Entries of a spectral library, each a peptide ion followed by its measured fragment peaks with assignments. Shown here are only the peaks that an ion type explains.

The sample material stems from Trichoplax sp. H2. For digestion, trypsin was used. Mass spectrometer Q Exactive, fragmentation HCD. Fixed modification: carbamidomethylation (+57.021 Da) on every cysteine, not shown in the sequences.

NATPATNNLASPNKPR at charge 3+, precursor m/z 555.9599
84.081[17] [imm(K-17)] / 86.097[100] [imm(L/I)] / 87.056[17] [a1] / 158.092[29] [a2] / 169.060[5] [b2-17] / 175.119[18] [y1] /
186.087[38] [b2] / 270.108[4] [b3-17] / 270.144[8] [internal ATP] / 272.171[19] [y2] / 287.135[13] [b3] / 306.185[8] [y5(2+)] /
606.326[11] [y11(2+)] / 611.367[16] [y5] / 681.366[5] [y6-17] / 681.863[8] [y13-17(2+)] / 690.372[31] [y13(2+)] / 698.391[22] [y6] /
740.895[8] [y14(2+)] / 769.431[27] [y7] / 882.508[4] [y8]
Match confidence: 99%

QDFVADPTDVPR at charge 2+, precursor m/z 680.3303
101.071[16] [a1] / 120.081[50] [imm(F)] / 171.112[4] [internal VA] / 175.119[15] [y1] / 216.098[12] [a2] / 226.082[22] [b2-18] /
227.065[13] [b2-17] / 244.092[33] [b2] / 255.145[5] [y2-17] / 272.171[28] [y2] / 342.686[5] [y6(2+)] / 371.239[25] [y3] /
373.148[6] [b3-18] / 374.133[12] [b3-17] / 391.162[39] [b3] / 472.216[7] [b4-18] / 473.203[17] [b4-17] / 684.365[100] [y6] /
799.387[17] [y7] / 870.422[32] [y8] / 969.487[13] [y9] / 1116.562[14] [y10]
Match confidence: 99%

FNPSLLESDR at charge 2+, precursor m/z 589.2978
84.045[29] [imm(E-18)] / 86.097[100] [imm(L/I)] / 87.056[4] [imm(N)] / 102.055[15] [imm(E)] / 120.081[55] [imm(F)] / 175.119[23] [y1] /
245.093[7] [b2-17] / 262.118[9] [b2] / 619.301[5] [y5] / 732.377[4] [y6] / 819.406[4] [y7] / 916.460[12] [y8]
Match confidence: 99%

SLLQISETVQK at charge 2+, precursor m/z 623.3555
86.097[100] [imm(L/I)] / 101.071[8] [imm(Q)] / 102.055[7] [imm(E)] / 129.102[37] [y1-18] / 130.086[13] [y1-17] / 147.113[31] [y1] /
173.128[41] [a2] / 201.123[44] [b2] / 314.207[10] [b3] / 475.288[7] [y4] / 691.363[17] [y6] / 804.446[24] [y7] /
932.504[10] [y8]
Match confidence: 99%

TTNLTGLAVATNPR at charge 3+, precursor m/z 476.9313
70.066[17] [imm(P)] / 72.081[58] [imm(V)] / 74.061[5] [a1] / 86.097[100] [imm(L/I)] / 87.056[5] [imm(N)] / 143.117[10] [internal GL-28] /
159.076[2] [internal TG] / 171.112[6] [internal GL] / 175.107[6] [a2] / 175.119[7] [y1] / 185.091[2] [b2-18] / 187.143[2] [internal LT-28] /
197.128[2] [internal LT-18] / 200.139[3] [internal NL-28] / 203.103[3] [b2] / 215.138[2] [internal LT] / 228.133[2] [internal NL] / 255.145[7] [y2-17] /
272.170[6] [y2] / 386.214[2] [y3] / 487.261[11] [y4] / 540.282[2] [y5-18] / 558.297[19] [y5] / 588.302[2] [b6] /
657.364[5] [y6]
Match confidence: 99%